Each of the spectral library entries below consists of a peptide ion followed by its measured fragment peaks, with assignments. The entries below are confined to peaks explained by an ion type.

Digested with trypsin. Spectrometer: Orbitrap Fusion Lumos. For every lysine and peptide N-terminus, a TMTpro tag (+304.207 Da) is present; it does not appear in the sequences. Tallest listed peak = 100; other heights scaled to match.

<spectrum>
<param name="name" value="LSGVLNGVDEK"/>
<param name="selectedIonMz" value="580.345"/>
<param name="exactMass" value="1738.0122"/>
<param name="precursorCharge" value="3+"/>
<mz>305.214 418.298 434.295 451.319 562.351 633.427 661.419 695.388 774.505 851.472 945.573</mz>
<relInt>13 2 1 100 79 2 12 8 2 1 2</relInt>
<ion>"cleaved tag" "b1" "y1-NH3" "y1" "b3" "a4" "b4" "y3" "b5" "y5" "b7"</ion>
</spectrum>
Assignment confidence: confident, 99%

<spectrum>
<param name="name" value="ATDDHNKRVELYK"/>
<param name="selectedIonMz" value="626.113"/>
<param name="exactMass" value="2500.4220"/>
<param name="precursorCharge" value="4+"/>
<mz>305.214 376.252 451.320 592.327 599.033 614.382 637.374 707.354 856.509 955.574</mz>
<relInt>20 14 26 51 100 12 32 92 14 13</relInt>
<ion>"cleaved tag" "b1" "y1" "b3" "y9^3" "y2" "y10^3" "b4" "y4" "y5"</ion>
</spectrum>
Assignment confidence: confident, 99%

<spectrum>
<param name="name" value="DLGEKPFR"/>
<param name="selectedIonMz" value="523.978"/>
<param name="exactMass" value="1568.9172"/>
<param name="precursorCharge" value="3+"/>
<mz>175.119 305.161 305.214 402.213 419.239 420.241 426.275 562.353 575.849 576.349 590.349 698.406 719.388 1037.608</mz>
<relInt>31 10 33 35 39 70 32 30 92 100 12 12 22 9</relInt>
<ion>"y1" "y2-NH3" "cleaved tag" "y3-NH3" "y3" "b1" "y4^2" "a3" "y7^2" "b5^2" "b3" "b7^2" "b4" "y6"</ion>
</spectrum>
Assignment confidence: confident, 99%

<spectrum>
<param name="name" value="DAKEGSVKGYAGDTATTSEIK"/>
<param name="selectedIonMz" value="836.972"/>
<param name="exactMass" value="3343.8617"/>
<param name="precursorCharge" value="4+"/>
<mz>217.082 305.217 420.242 451.321 462.294 526.815 564.405 598.844 648.377 650.052 673.729 692.739 693.448 731.078 764.762 780.478 788.440 822.123 832.722 881.526 927.829 965.528 982.572 1146.626 1154.655 1182.152 1232.682 1326.721 1391.255</mz>
<relInt>5 10 21 100 7 8 72 7 6 19 21 6 30 62 25 56 63 36 42 35 24 8 24 10 15 7 7 9 6</relInt>
<ion>"int. DT" "cleaved tag" "b1" "y1" "b3^2" "b4^2" "y2" "b6^2" "b7^2" "b10^3" "b11^3" "b12^3" "y3" "b13^3" "b14^3" "y4" "b15^3" "b16^3" "precursor-NH3^4" "y5" "b19^3" "b20^3" "y6" "b14^2" "y8" "b15^2" "b16^2" "y10" "b19^2"</ion>
</spectrum>
Assignment confidence: confident, 99%

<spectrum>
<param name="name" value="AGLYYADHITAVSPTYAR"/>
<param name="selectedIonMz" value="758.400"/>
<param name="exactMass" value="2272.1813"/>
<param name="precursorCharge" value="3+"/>
<mz>110.071 136.075 175.118 223.154 225.098 251.150 253.092 305.213 350.133 376.250 433.271 546.356 590.291 598.306 607.318 694.351 696.366 705.372 709.419 793.414 864.454 872.481 943.516 947.485 948.487 965.502 1058.546 1078.585 1215.647 1330.679 1401.714 1402.717</mz>
<relInt>44 20 10 4 6 3 6 8 5 8 10 30 8 33 10 20 11 9 42 15 21 14 11 4 4 100 60 28 12 5 3 3</relInt>
<ion>"immonium H" "immonium Y" "y1" "int. HI-CO" "int. DH-CO" "int. HI" "int. DH" "cleaved tag" "int. YAD" "b1" "b2" "b3" "y5-NH3" "b8^2" "y5" "y6" "b10-H2O^2" "b10^2" "b4" "y7" "y8" "b5" "b6" "y9-H2O" "y9-H2O 13C" "y9" "b7" "y10" "y11" "y12" "y13" "y13 13C"</ion>
</spectrum>
Assignment confidence: confident, 99%